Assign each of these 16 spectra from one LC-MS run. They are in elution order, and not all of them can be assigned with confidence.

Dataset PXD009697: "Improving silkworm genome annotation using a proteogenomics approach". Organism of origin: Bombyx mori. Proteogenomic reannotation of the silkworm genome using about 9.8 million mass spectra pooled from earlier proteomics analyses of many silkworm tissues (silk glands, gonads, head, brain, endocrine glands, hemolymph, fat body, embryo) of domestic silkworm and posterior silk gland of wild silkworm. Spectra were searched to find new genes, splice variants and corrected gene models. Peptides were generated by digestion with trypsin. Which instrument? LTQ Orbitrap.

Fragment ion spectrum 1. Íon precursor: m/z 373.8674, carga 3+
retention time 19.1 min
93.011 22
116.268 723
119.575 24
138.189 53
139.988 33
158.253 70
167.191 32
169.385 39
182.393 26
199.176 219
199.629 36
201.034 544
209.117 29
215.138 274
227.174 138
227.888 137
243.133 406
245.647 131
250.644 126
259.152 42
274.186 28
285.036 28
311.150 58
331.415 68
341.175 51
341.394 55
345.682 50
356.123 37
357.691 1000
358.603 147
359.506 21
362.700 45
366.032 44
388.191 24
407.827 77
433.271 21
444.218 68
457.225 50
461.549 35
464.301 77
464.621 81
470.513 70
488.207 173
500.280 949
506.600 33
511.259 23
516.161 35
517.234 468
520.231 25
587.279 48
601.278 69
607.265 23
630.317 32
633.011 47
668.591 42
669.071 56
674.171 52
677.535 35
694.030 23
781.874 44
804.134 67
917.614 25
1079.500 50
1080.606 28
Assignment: no confident match

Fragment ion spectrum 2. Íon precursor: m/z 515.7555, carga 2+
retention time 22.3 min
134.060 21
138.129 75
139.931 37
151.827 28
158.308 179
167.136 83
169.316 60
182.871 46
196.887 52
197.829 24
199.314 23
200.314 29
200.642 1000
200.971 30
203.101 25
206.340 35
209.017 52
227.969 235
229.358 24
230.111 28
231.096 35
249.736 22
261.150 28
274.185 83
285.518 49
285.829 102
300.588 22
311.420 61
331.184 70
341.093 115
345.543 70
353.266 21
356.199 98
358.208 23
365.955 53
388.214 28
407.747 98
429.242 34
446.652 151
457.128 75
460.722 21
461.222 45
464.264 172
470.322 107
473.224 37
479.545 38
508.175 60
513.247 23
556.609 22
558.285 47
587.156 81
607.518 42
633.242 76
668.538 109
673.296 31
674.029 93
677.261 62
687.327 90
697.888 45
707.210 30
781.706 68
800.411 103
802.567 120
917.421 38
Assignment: TEIEEAKPN
Probability: 0.85
Next best: nothing close
Chemical formula: C43H71N11O18 | Precursor mass error: -1.4 ppm | Explained intensity: 9% | Bonds covered: 6 of 8 | From protein: 27 kDa glycoprotein (Q8T113) | Location: 65-73
Interpreted peaks:
203.10 → a2+
230.11 → y2+
231.10 → b2+
358.21 → y3+
429.24 → y4+
473.22 → b4+
558.29 → y5+
673.30 → b6+
687.33 → y6+
800.41 → y7+

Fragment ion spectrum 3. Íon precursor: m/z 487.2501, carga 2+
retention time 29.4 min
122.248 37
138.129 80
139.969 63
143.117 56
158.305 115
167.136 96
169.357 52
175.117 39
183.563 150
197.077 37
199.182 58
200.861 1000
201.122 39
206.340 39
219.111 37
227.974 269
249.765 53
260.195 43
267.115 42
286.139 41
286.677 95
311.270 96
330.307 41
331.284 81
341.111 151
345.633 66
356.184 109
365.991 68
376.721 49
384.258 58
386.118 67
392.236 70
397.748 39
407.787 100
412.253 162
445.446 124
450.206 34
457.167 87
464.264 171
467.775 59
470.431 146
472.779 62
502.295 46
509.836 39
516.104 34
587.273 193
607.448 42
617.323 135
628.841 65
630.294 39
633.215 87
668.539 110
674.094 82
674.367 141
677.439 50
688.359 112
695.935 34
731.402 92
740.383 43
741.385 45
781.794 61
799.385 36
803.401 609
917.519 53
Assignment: GIDADN[Deamidated]IVR
Probability: 0.70
Next best: nothing close
Interpreted peaks:
143.12 → a2+
175.12 → y1+
286.14 → b3+
502.30 → y4+
617.32 → y5+
688.36 → y6+
799.39 → b8+

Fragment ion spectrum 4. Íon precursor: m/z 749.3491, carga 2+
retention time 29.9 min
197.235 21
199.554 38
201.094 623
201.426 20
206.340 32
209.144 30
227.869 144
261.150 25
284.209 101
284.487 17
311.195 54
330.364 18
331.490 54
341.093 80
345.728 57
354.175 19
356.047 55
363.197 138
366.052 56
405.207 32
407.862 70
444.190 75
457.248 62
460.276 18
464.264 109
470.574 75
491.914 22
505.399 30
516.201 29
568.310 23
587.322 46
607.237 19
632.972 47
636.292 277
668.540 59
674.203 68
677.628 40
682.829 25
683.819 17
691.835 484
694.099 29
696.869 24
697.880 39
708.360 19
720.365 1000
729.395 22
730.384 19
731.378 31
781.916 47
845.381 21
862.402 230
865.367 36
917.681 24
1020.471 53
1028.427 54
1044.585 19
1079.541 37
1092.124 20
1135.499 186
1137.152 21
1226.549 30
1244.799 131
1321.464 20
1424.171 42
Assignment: DRVVYGGN[Deamidated]SADSTR
Probability: 0.98
Next best: nothing close
Chemical formula: C60H96N20O25 | Precursor mass error: -1.3 ppm | Explained intensity: 29% | Bonds covered: 7 of 13
Interpreted peaks:
354.18 → b3-NH3+
363.20 → y3+
636.29 → y6+
682.83 → y13-H2O++
691.84 → y13++
845.38 → b8-NH3+
862.40 → b8+
865.37 → y9+
1020.47 → b10+
1028.43 → y10+
1135.50 → b11+
1226.55 → y12+

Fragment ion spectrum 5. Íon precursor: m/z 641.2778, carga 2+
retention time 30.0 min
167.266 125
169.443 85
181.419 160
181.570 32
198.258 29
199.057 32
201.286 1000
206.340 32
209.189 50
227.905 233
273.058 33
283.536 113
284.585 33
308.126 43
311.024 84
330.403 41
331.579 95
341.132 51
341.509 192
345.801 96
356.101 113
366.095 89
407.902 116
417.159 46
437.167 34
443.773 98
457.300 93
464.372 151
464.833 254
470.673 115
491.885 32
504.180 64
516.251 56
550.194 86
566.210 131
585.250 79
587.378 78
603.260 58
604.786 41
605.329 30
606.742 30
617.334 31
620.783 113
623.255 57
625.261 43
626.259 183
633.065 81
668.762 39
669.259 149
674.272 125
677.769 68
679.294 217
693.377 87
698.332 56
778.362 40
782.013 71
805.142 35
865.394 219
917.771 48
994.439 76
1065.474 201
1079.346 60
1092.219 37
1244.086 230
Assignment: SEAQ[+0.9840]SVLEQ[+0.9840]C[+58.0055]K
Probability: 0.90
Next best: nothing close
Interpreted peaks:
308.13 → y2+
417.16 → b4+
437.17 → y3+
566.21 → y4+
585.25 → b6-H2O+
603.26 → b6+
679.29 → y5+
698.33 → b7-H2O+
778.36 → y6+
865.39 → y7+
994.44 → y8+
1065.47 → y9+

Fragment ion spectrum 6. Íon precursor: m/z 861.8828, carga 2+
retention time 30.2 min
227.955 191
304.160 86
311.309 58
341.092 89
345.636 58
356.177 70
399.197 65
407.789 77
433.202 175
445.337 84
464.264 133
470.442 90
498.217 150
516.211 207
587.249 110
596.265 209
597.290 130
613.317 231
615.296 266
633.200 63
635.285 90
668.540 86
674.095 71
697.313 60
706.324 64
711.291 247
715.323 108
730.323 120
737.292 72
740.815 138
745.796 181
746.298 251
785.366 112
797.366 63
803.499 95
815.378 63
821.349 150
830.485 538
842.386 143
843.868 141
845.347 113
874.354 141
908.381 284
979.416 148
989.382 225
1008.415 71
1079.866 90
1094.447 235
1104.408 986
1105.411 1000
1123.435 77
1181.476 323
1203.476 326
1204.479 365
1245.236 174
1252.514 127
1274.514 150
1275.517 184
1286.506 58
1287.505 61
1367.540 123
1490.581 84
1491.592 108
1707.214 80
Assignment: Q[Deamidated]LLDASDASDATEEEK
Probability: 0.98
Next best: nothing close
Chemical formula: C69H111N17O34 | Precursor mass error: +1.8 ppm | Explained intensity: 16% | Bonds covered: 10 of 15
Interpreted peaks:
635.29 → y5+
706.32 → y6+
740.82 → y14++
815.38 → b8+
821.35 → y7+
908.38 → y8+
979.42 → y9+
1094.45 → y10+
1181.48 → y11+
1252.51 → y12+
1367.54 → y13+

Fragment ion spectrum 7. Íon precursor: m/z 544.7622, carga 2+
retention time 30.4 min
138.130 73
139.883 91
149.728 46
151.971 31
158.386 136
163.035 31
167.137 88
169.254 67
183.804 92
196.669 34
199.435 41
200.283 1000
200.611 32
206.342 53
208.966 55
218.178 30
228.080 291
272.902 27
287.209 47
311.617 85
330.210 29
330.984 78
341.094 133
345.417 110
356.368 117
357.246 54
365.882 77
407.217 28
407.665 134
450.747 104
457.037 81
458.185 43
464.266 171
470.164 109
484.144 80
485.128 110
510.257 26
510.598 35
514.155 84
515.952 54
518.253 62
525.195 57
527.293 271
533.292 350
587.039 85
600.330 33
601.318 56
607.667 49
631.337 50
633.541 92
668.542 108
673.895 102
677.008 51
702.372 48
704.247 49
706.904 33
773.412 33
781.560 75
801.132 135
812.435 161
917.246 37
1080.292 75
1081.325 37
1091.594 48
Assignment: N[Deamidated]AEAAIDIN[Deamidated]R
Probability: 0.55
Next best: nothing close
Interpreted peaks:
458.19 → b5+
518.25 → y4+
631.34 → y5+
702.37 → y6+
773.41 → y7+

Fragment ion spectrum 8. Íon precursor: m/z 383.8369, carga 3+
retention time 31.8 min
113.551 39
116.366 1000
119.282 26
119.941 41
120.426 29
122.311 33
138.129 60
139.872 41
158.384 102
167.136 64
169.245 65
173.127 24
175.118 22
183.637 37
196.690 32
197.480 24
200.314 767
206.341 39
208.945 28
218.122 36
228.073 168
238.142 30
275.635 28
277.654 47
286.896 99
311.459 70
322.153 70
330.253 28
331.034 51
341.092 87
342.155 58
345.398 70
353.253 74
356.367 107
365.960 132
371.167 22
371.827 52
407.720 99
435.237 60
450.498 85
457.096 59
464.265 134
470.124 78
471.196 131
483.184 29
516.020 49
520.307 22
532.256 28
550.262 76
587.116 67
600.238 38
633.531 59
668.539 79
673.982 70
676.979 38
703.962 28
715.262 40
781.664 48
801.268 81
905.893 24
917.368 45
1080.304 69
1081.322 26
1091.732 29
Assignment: HGFEEN[Deamidated]LM[Oxidation]R
Probability: 0.75
Next best: nothing close
Interpreted peaks:
175.12 → y1+
218.12 → y3++
275.64 → y4++
322.15 → y2+
342.16 → b3+
435.24 → y3+
471.20 → b4+
532.26 → y4-H2O+
550.26 → y4+
600.24 → b5+
715.26 → b6+

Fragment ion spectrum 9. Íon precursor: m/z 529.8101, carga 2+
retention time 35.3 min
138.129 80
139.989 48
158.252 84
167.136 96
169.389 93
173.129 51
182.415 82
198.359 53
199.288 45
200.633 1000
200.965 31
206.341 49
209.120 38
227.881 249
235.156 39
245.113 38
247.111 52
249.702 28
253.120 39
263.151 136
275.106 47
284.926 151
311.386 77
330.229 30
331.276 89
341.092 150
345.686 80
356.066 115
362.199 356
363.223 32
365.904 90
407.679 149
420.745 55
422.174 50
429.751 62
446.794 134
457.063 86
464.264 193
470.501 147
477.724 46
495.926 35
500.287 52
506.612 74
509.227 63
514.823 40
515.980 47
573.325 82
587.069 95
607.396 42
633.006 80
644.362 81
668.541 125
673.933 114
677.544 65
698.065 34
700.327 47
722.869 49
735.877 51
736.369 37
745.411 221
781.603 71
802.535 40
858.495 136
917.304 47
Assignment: SLITATPDLK
Probability: 0.55
Next best: nothing close
Interpreted peaks:
173.13 → a2+
420.75 → y8-H2O++
429.75 → y8++
573.33 → y5+
644.36 → y6+
745.41 → y7+
858.50 → y8+

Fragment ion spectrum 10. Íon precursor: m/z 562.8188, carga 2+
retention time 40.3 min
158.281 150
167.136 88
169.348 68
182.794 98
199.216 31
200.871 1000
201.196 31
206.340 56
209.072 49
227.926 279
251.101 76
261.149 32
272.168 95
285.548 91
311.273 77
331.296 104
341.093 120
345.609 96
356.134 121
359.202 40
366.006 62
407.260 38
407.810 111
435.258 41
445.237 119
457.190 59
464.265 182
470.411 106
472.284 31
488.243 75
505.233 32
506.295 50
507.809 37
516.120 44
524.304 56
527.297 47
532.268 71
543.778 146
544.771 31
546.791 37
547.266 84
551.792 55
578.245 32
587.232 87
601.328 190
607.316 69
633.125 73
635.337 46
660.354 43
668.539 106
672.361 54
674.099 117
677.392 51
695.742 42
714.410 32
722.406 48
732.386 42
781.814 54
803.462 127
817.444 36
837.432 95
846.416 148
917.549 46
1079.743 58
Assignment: APELLLQ[Deamidated]SPR
Probability: 0.90
Next best: nothing close
Chemical formula: C50H85N13O16 | Precursor mass error: -0.6 ppm | Explained intensity: 10% | Bonds covered: 6 of 9 | From protein: Cdc2-related kinase (692764, O17508) | Location: 220-229
Interpreted peaks:
272.17 → y2+
359.20 → y3+
488.24 → y4+
506.30 → b5-H2O+
524.30 → b5+
527.30 → y9++
601.33 → y5+
714.41 → y6+

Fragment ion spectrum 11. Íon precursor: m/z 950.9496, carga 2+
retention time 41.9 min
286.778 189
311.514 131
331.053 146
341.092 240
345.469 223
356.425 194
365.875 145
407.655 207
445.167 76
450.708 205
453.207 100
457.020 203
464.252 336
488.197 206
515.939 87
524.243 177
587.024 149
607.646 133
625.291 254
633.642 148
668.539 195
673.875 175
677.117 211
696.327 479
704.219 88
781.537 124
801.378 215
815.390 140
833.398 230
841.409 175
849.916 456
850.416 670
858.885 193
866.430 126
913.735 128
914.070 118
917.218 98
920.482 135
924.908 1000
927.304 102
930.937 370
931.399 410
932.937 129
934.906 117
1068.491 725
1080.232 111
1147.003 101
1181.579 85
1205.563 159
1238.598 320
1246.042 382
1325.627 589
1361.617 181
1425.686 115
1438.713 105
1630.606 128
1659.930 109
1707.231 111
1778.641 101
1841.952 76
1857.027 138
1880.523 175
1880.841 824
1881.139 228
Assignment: EFGEISGIN[Deamidated]SGIATAYDR
Probability: 0.98
Next best: nothing close
Chemical formula: C82H125N21O31 | Precursor mass error: -0.2 ppm | Explained intensity: 28% | Bonds covered: 10 of 17 | From protein: Ommochrome-binding protein-like (A0A8R2QZG2) | Location: 87-104
Interpreted peaks:
445.17 → b4-H2O+
453.21 → y3+
524.24 → y4+
625.29 → y5+
696.33 → y6+
815.39 → b8-H2O+
833.40 → b8+
866.43 → y8+
931.40 → b9-NH3+
1068.49 → y10+
1181.58 → y11+
1205.56 → b12+
1238.60 → y12+
1325.63 → y13+
1438.71 → y14+

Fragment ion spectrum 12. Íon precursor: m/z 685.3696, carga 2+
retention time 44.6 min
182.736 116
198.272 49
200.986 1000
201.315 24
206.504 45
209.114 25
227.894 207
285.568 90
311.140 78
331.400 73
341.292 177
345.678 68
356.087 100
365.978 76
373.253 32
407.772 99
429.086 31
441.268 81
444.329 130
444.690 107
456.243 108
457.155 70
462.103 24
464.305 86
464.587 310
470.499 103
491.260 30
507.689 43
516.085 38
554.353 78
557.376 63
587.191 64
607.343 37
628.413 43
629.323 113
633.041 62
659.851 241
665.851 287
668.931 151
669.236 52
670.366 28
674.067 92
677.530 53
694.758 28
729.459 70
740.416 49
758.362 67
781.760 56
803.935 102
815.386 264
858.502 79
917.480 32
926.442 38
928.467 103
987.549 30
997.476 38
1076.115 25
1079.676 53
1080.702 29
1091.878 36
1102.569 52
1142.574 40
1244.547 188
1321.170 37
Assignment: GPLDQ[Deamidated]ETAIAVVR
Probability: 0.90
Next best: nothing close
Chemical formula: C59H100N16O21 | Precursor mass error: -0.2 ppm | Explained intensity: 7% | Bonds covered: 8 of 12 | From protein: Proteasome subunit beta (A0A8R2ALR6) | Location: 203-215
Interpreted peaks:
373.25 → y3+
557.38 → y5+
628.41 → y6+
729.46 → y7+
858.50 → y8+
926.44 → b9+
987.55 → y9+
997.48 → b10+
1102.57 → y10+

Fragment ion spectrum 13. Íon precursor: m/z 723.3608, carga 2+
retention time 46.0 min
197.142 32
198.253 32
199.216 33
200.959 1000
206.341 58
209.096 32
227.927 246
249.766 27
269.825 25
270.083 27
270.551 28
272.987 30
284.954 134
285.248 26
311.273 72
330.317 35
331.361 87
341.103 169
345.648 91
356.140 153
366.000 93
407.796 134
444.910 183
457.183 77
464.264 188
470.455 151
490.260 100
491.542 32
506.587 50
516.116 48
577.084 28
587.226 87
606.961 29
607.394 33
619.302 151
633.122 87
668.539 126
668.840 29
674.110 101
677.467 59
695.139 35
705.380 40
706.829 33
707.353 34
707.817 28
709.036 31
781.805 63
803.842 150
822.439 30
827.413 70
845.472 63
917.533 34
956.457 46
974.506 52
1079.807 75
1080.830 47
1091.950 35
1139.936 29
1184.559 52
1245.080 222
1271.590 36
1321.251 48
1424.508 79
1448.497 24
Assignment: DINEQ[Deamidated]LIEDLSR
Probability: 0.60
Next best: nothing close
Interpreted peaks:
490.26 → y4+
619.30 → y5+
827.41 → b7+
845.47 → y7+
956.46 → b8+
974.51 → y8+
1184.56 → b10+
1271.59 → b11+

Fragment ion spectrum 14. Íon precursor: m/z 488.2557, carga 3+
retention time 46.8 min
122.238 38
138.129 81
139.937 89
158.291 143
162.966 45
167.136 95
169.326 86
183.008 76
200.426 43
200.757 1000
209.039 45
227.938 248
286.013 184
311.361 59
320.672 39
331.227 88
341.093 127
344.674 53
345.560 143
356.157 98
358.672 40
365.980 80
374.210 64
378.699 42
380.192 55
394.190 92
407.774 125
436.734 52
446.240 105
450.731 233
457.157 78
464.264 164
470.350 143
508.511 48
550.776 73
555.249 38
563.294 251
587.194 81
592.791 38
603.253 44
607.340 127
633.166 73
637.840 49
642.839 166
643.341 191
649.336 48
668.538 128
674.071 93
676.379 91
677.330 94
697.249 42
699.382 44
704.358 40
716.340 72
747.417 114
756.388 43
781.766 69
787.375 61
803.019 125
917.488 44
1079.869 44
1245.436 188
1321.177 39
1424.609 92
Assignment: MRDEAIALFHLF
Probability: 0.99
Next best: nothing close
Chemical formula: C68H103N17O17S | Precursor mass error: +1.0 ppm | Explained intensity: 17% | Bonds covered: 6 of 11 | From protein: Arylphorin (733005, Q1HPP4) | Location: 104-115
Interpreted peaks:
358.67 → b6++
374.21 → y6++
394.19 → b7++
450.73 → b8++
563.29 → y4+
592.79 → b10++
603.25 → b5+
649.34 → b11++
676.38 → y5+
716.34 → b6+
747.42 → y6+
787.38 → b7+

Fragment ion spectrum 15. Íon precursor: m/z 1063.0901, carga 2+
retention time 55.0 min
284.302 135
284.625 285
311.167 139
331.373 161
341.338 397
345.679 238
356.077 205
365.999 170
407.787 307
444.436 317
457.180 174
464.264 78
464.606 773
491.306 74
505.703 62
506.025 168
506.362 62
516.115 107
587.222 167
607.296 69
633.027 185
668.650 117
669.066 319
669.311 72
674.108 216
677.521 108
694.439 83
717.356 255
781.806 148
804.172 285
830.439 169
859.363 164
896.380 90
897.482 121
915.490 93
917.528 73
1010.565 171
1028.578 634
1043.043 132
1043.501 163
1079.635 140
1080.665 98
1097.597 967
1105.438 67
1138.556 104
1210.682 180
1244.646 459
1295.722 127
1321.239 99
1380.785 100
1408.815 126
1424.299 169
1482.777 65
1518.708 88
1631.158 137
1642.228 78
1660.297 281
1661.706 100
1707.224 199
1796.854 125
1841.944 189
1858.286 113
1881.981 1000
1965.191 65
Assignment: GM[+15.9949]AALALTGLLPAVLPNVC[+58.0055]VK
Probability: 0.65
Next best: nothing close
Interpreted peaks:
717.36 → y6+
830.44 → y7+
897.48 → b10-H2O+
915.49 → b10+
1010.57 → b11-H2O+
1028.58 → b11+
1097.60 → y10+
1210.68 → y11+
1295.72 → b14+
1380.79 → y13+
1408.82 → b15+

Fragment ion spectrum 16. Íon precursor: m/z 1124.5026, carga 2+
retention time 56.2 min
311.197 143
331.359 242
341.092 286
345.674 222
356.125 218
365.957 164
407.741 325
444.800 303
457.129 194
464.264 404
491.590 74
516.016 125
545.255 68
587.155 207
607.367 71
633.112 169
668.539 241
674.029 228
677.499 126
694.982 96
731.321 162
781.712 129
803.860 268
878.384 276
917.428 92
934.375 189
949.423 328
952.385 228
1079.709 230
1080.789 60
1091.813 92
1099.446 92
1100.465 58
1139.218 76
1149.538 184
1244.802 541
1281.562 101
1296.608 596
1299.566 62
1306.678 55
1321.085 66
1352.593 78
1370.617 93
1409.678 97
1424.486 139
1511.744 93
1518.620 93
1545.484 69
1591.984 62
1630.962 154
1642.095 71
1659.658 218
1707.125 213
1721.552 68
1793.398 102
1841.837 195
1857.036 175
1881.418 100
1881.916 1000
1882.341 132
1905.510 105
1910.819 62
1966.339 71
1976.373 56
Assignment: N[Deamidated]YGSDEATIFSLAFGEDADPK
Probability: 0.80
Next best: nothing close
Interpreted peaks:
545.26 → y5+
731.32 → y7+
878.38 → y8+
934.38 → b9-H2O+
949.42 → y9+
952.39 → b9+
1099.45 → b10+
1149.54 → y11+
1281.56 → b12-H2O+
1296.61 → y12+
1299.57 → b12+
1352.59 → b13-H2O+
1370.62 → b13+
1409.68 → y13+